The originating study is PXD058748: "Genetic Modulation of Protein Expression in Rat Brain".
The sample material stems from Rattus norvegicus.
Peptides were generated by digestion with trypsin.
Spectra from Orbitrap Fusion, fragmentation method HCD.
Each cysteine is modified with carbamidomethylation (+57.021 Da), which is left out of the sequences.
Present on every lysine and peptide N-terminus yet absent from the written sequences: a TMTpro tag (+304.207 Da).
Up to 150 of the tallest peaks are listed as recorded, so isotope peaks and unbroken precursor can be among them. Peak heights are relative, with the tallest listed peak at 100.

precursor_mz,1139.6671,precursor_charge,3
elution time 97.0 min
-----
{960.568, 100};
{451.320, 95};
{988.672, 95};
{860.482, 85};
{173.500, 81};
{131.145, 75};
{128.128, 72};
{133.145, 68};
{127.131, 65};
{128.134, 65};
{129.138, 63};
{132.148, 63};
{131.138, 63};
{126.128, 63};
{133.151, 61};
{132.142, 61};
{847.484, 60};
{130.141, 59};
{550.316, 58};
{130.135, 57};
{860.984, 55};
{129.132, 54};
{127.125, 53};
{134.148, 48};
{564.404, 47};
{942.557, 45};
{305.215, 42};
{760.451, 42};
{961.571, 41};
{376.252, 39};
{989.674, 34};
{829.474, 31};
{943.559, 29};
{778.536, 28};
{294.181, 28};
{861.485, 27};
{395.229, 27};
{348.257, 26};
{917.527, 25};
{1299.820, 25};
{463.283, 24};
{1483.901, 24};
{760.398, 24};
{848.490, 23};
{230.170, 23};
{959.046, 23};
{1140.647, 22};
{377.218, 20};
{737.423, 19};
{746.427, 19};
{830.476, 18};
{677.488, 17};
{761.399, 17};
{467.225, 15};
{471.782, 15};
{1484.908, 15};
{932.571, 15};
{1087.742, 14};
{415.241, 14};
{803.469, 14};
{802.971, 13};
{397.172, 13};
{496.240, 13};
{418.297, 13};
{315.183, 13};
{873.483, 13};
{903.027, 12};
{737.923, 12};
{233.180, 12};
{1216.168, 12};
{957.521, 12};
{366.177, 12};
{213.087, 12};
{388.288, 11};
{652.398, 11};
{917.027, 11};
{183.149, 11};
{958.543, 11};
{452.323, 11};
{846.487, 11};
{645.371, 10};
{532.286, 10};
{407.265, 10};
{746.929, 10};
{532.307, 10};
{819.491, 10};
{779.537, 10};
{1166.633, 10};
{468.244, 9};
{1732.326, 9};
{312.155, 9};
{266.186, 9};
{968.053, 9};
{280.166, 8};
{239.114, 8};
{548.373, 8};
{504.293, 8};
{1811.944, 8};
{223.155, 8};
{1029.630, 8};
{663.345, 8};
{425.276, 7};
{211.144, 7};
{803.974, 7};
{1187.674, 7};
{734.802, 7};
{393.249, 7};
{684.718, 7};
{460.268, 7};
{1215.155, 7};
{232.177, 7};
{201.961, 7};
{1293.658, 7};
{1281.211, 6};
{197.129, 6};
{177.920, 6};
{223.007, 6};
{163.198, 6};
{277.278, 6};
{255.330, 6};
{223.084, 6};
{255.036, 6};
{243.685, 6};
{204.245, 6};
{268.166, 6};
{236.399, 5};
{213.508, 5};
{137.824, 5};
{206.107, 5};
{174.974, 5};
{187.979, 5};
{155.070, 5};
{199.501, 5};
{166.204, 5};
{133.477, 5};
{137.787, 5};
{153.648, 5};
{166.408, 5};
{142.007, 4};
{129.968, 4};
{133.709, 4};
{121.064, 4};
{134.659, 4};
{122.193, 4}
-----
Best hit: ASSPISLPPVTHLDLTPSPDVPLTILK
Estimated probability: 0.99
Mass error: -1.0 ppm
Explained intensity: 79%
From protein: Legumain (Lgmn, Q9R0J8)
Protein positions: 292-318
Species: Rattus norvegicus
Order not fixed by the main ion series: P4-I5, P8-H12, P17-S18, P19-D20, P22-L23
Annotated peaks: 960.568 is b7 | 451.320 is y1 | 988.672 is y6 | 860.482 is b14++ | 131.145 is reporter | 128.128 is reporter | 133.145 is reporter | 127.131 is reporter | 128.134 is reporter | 129.138 is reporter | 132.148 is reporter | 131.138 is reporter | 126.128 is reporter | 133.151 is reporter | 132.142 is reporter | 847.484 is b6 | 130.141 is reporter | 550.316 is b3 | 130.135 is reporter | 860.984 is b14++ M+1 | 129.132 is reporter | 127.125 is reporter | 134.148 is reporter | 564.404 is y2 | 942.557 is b7-H2O | 305.215 is tag ion | 760.451 is b5 | 961.571 is b7 M+1 | 376.252 is b1 | 989.674 is y6 M+1 | 829.474 is b6-H2O | 943.559 is b7-H2O M+1 | 778.536 is y4 | 294.181 is internal PPV | 861.485 is b14++ M+2 | 395.229 is internal SLPP | 348.257 is a1 | 1299.820 is y9 | 463.283 is b2 | 1483.901 is y11 | 848.490 is b6 M+1 | 959.046 is b16-H2O++ M+1 | 737.423 is b12-H2O++ | 746.427 is b12++ | 830.476 is b6-H2O M+1 | 677.488 is y3 | 467.225 is internal THLD | 1484.908 is y11 M+1 | 932.571 is a7 | 1087.742 is y7 | 803.469 is b13++ M+1 | 802.971 is b13++ | 397.172 is internal PSPD | 496.240 is internal PSPDV | 737.923 is b12-H2O++ M+1 | 366.177 is internal HLD | 213.087 is internal PD | 917.027 is b15++ | 183.149 is internal PI-CO | 958.543 is b16-H2O++ | 452.323 is y1 M+1 | 645.371 is internal PPVTHL | 532.286 is internal PPVTH | 407.265 is internal LPPV | 746.929 is b12++ M+1 | 532.307 is b3-H2O | 819.491 is a6 | 779.537 is y4 M+1 | 312.155 is internal PDV | 239.114 is internal TH | 663.345 is internal PVTHLD | 425.276 is internal PLTI | 211.144 is internal PI | 803.974 is b13++ M+2 | 1215.155 is b21++ | 197.129 is internal PV